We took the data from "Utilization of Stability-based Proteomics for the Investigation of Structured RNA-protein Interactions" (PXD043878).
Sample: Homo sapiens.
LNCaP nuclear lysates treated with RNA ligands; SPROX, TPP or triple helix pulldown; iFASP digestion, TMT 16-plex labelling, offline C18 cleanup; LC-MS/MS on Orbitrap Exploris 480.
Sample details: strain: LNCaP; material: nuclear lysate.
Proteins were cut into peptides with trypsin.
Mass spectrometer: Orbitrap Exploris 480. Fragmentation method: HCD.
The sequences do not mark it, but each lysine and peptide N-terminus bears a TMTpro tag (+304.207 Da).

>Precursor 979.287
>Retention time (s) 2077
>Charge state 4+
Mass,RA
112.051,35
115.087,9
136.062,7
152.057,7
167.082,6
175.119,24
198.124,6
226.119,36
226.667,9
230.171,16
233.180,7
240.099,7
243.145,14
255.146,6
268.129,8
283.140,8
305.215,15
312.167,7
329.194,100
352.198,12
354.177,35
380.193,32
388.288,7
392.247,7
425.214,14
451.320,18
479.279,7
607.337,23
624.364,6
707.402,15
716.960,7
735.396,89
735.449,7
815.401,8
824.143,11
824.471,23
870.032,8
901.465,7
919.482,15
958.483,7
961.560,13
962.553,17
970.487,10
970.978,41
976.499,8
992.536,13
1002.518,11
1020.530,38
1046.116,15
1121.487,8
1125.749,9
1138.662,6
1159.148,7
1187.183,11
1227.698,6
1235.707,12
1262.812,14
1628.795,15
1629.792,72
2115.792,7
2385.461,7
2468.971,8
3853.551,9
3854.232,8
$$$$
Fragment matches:
451.32 y1 +K
1125.75 y4 +KEI
1262.81 y5 +H
716.96 y7++ +VA
1046.12 y13++
1138.66 y15++ +GQ
1187.18 y16++ +P
1235.71 y17++ +P
824.14 y17+++
392.25 b1 +S
479.28 b2 +S
607.34 b3 +Q
735.40 b4 +Q
919.48 b6 +PS
1020.53 b7 +T
901.47 b6-H2O
1002.52 b7-H2O
707.40 a4
992.54 a7
283.14 int. PGQ
354.18 int. QQP
380.19 int. PPGQ
425.21 int. PQQA
305.22 cleaved tag
824.47 y17+++ isotope
Match: SSQQPSTPQQAPPGQPQQGTFVAHKEIK, confident, 99%
Mods: only the fixed ones
Elemental formula: C154[13C]21H280N42[15N]6O52
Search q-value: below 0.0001
Measured neutral mass: 3913.119 Da